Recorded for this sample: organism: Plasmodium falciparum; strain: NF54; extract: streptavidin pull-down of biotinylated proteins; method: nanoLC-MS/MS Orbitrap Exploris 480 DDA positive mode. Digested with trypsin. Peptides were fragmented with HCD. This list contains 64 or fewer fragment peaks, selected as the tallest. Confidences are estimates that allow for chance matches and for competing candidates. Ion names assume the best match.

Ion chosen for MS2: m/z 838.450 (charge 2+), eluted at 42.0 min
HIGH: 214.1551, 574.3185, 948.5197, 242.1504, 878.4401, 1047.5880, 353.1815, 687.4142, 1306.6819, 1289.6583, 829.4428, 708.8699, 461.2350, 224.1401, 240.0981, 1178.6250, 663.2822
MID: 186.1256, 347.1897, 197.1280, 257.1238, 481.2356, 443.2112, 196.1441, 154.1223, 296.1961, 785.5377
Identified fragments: y3 +EAK 347.1897, y4 +N 461.2350, y5 +L 574.3185, y6 +I 687.4142, y8 +NF 948.5197, y9 +V 1047.5880, y10 +M 1178.6250, y11 +Q 1306.6819, b2 +QI 242.1504, y11-NH3 1289.6583, y12-H2O²⁺ 708.8699, b2-H2O 224.1401, b3-NH3 353.1815, b4-NH3 481.2356, a2 214.1551, precursor-H2O²⁺ 829.4428, int. QQ 257.1238
First choice: QIQQMVNFILNEAK 99%
Molecular formula: C74H122N20O22S
Monoisotopic mass: 1674.8763 Da
Intensity explained: 71%
Bond coverage: 9 of 13
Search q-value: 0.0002
Order not shown by the fragments: Q1-I2, N7-F8, E12-K14